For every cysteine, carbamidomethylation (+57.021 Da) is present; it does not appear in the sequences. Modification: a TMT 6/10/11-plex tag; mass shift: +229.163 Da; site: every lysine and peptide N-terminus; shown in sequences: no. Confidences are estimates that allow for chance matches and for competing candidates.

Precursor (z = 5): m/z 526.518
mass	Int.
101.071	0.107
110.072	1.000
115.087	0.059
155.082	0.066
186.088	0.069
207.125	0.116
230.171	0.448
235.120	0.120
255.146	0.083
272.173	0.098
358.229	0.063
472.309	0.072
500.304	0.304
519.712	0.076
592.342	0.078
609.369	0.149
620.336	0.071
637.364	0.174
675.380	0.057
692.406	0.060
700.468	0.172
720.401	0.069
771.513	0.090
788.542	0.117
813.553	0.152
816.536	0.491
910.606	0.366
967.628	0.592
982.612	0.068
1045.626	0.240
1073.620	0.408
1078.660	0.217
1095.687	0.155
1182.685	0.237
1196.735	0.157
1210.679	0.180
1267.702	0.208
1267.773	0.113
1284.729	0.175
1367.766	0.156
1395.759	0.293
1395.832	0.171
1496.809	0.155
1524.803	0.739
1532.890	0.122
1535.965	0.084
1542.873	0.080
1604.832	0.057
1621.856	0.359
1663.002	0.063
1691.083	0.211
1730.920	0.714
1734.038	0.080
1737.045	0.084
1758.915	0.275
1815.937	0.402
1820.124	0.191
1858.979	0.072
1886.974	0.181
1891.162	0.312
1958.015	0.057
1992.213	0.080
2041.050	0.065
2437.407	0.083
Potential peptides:
1) VGNHTAEGTGTNKKVAK, 0.90
Molecular formula: C103[13C]16H202N28[15N]4O33; Calculated monoisotopic mass: 2627.5530 Da; Protein: Double-stranded RNA-binding protein Staufen homolog 1 (STAU1, O95793); Protein positions: 325-341; Organism: Homo sapiens
Annotated peaks:
- 1691.083: y_10
- 1820.124: y_11
- 1891.162: y_12
- 1992.213: y_13
- 500.304: b_3
- 637.364: b_4
- 620.336: b_4-NH3
- 720.401: b_5-H2O
- 472.309: a_3
- 609.369: a_4
- 110.072: imm H
- 230.171: cleaved tag

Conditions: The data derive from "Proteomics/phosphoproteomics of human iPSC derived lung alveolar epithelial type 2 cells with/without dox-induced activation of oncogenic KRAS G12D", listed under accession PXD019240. In terms of species, the sample is from Homo sapiens. Sample conditions: strain: iPSC line with NKX2-1 GFP and SFTPC tdTomato reporters; material: iPSC-derived alveolar epithelial type 2 cells; genotype: doxycycline-inducible KRAS G12D in AAVS1; extract: whole proteome; tmt mix: doxycycline vs vehicle. Proteolysis was carried out with trypsin. Spectra from Q Exactive HF-X. Fragments with a clear isotope pattern were recalculated as singly charged ions.